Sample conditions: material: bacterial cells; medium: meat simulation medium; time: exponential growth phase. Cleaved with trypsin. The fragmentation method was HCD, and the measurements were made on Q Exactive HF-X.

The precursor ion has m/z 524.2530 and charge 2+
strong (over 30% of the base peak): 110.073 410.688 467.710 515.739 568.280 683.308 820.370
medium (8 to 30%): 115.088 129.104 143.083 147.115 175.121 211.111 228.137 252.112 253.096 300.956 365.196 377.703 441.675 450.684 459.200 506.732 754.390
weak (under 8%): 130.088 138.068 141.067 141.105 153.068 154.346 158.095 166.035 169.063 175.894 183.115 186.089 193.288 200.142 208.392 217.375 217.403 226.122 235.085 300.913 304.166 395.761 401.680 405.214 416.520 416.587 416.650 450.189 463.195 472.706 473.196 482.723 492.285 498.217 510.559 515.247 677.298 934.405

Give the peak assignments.
y(1) = 175.12 | y(2) = 304.17 | y(3) = 405.21 | y(4) = 568.28 | y(5) = 683.31 | y(6) = 820.37 | y(6)^2 = 410.69 | y(7) = 934.41 | y(7)^2 = 467.71 | b(2) = 228.14 | b(3) = 365.20 | y(1)-NH3 = 158.10 | y(6)-H2O^2 = 401.68 | y(7)-NH3^2 = 459.20 | b(2)-NH3 = 211.11 | b(4)-NH3 = 463.20 | a(2) = 200.14 | parent-H2O^2 = 515.25 | parent-NH3^2 = 515.74 | int NH = 252.11 | int HD = 253.10 | Imm-H = 110.07

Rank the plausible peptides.
LNHDYTER - very high

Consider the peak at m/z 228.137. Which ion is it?
What appears at m/z 228.137 is b(2), namely the first 2 residues (LN), charge 1+.

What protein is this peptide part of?
HD domain-containing protein (KII88_01780, A0AB35FXA0, Leuconostoc gelidum), residues 65 to 72 (not unique: other genes encoding it, 1).